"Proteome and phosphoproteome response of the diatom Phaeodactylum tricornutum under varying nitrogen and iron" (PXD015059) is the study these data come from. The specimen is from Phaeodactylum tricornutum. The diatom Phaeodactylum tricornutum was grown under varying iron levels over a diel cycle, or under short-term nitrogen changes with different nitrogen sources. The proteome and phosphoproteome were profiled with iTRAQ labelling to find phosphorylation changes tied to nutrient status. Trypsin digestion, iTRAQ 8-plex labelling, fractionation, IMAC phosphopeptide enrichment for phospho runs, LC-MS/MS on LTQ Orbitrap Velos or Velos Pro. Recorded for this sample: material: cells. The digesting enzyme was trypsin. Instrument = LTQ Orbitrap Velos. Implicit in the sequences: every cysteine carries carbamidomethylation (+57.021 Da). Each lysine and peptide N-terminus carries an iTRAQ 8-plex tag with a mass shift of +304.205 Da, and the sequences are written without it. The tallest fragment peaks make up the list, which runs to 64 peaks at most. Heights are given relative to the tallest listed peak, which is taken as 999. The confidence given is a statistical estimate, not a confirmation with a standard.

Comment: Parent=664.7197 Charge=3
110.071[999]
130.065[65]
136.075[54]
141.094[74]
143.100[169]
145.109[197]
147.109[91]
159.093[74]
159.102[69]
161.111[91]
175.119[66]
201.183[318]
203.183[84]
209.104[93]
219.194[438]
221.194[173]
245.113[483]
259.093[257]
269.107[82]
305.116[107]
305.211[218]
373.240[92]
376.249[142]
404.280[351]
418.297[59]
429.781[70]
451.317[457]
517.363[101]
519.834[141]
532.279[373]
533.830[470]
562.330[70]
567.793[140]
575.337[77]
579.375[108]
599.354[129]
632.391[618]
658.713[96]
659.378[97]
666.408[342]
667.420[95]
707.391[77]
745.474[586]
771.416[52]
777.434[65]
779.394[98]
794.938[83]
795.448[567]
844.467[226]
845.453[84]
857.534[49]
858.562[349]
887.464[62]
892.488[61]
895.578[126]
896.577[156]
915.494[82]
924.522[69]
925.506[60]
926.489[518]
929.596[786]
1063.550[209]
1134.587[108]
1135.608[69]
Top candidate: VLDLIAHMESQK (confidence 0.99)
Modified residues: only the fixed ones
Elemental formula: C74[13C]14H150N22[15N]2O25S
Theoretical neutral mass: 1991.1335 Da
Precursor mass error: +1.9 ppm
Explained intensity: 62%
Bonds covered: 11 of 11
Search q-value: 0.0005
Source protein: Glyceraldehyde-3-phosphate dehydrogenase (GapC4, Q2TSX2)
Taxon: Phaeodactylum tricornutum
Observed mass: 1991.137 Da
Residues whose order the peaks leave open: none
Annotation: 451.317 -> y_1 +K; 579.375 -> y_2 +Q; 666.408 -> y_3 +S; 795.448 -> y_4 +E; 926.489 -> y_5 +M; 1063.550 -> y_6 +H; 532.279 -> y_6^2; 1134.587 -> y_7 +A; 567.793 -> y_7^2; 794.938 -> y_11^2; 404.280 -> b_1 +V; 517.363 -> b_2 +L; 632.391 -> b_3 +D; 745.474 -> b_4 +L; 858.562 -> b_5 +I; 929.596 -> b_6 +A; 533.830 -> b_7^2 +H; 599.354 -> b_8^2 +M; 707.391 -> b_10^2 +ES; 771.416 -> b_11^2 +Q; 777.434 -> y_4-H2O; 658.713 -> precursor-H2O^3; 209.104 -> int(AH); 269.107 -> int(HM); 110.071 -> imm(H); 305.211 -> whole tag